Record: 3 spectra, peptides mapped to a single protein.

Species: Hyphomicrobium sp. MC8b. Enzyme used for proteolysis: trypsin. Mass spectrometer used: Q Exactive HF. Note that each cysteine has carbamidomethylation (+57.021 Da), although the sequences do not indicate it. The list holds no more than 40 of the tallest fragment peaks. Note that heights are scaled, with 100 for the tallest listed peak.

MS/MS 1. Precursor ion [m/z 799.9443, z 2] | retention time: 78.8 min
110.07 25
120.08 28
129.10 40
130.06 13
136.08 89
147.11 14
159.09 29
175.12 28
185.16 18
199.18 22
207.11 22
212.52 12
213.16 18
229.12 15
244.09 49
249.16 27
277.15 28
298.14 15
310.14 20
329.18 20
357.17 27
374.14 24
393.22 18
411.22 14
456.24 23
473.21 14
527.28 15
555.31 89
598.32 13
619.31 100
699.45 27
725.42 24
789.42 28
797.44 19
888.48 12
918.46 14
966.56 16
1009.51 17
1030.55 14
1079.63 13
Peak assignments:
  147.11 y1 +K
  393.22 y3 +M[Oxidation]V
  619.31 y5 +PE
  789.42 y7 +GI
  888.48 y8 +V
  1030.55 y10 +AA
  244.09 b3 +GAD
  357.17 b4 +L
  456.24 b5 +V
  129.10 y1-H2O
  555.31 y5-CH4SO
  725.42 y7-CH4SO
  966.56 y10-CH4SO
  329.18 a4
  374.14 internal PEM[Oxidation]
  473.21 internal PEM[Oxidation]V
Sequences that fit:
#1 GADLVIAAVGIPEM[Oxidation]VK (secure)

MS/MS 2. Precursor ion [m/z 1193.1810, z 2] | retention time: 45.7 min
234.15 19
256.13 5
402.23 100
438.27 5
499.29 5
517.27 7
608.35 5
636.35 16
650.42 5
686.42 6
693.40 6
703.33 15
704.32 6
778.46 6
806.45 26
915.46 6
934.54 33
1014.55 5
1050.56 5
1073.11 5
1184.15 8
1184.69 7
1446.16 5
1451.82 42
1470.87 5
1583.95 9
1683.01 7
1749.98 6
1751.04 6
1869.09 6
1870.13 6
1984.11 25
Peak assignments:
  234.15 y2 +SK
  402.23 y4 +PA
  517.27 y5 +D
  703.33 y7 +GE
  915.46 y9 +LV
  1014.55 y10 +V
  1451.82 y15
  1749.98 y18 +GLK
  499.29 b4
  636.35 b5 +H
  806.45 b7 +GL
  934.54 b8 +K
  686.42 b13 2+
  1470.87 b14 +V
  1583.95 b15 +L
  1683.01 b16 +V
  1869.09 b18 +GE
  1984.11 b19 +D
  1184.69 b11-NH3
  608.35 a5
  1184.15 p-H2O 2+
  256.13 internal PAS
  438.27 internal PGLAV
Sequences that fit:
#1 LQKEHGLKPGLAVVLVGEDPASK (secure)

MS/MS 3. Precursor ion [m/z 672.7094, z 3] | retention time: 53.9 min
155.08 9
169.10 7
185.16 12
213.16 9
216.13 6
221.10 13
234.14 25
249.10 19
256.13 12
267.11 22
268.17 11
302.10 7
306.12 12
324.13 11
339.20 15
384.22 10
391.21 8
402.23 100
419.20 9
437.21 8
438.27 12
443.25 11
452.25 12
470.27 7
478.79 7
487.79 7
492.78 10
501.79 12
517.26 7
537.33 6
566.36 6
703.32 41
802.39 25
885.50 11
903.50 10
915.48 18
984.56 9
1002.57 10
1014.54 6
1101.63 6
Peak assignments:
  234.14 y2 +SK
  402.23 y4 +PA
  517.26 y5 +D
  703.32 y7 +GE
  802.39 y8 +V
  915.48 y9 +L
  1014.54 y10 +V
  267.11 b2 +EH
  324.13 b3 +G
  437.21 b4 +L
  903.50 b9
  452.25 b9 2+
  1002.57 b10 +V
  501.79 b10 2+
  1101.63 b11 +V
  216.13 y2-H2O
  384.22 y4-H2O
  249.10 b2-H2O
  306.12 b3-H2O
  419.20 b4-H2O
  885.50 b9-H2O
  443.25 b9-H2O 2+
  984.56 b10-H2O
  492.78 b10-H2O 2+
  155.08 internal PG
  169.10 internal PA
  185.16 internal VL-CO
  213.16 internal VL
  256.13 internal PAS
  268.17 internal PGL
  302.10 internal GED
  339.20 internal PGLA
Sequences that fit:
#1 EHGLKPGLAVVLVGEDPASK (secure)

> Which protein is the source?
Bifunctional protein FolD (folD, A0A1I7NS64, Hyphomicrobium facile).

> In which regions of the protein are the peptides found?
LQKEHGLKPGLAVVLVGEDPASK (27-49), EHGLKPGLAVVLVGEDPASK (30-49), GADLVIAAVGIPEMVK (203-218).

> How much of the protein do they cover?
39 of 295 residues, which is 13%.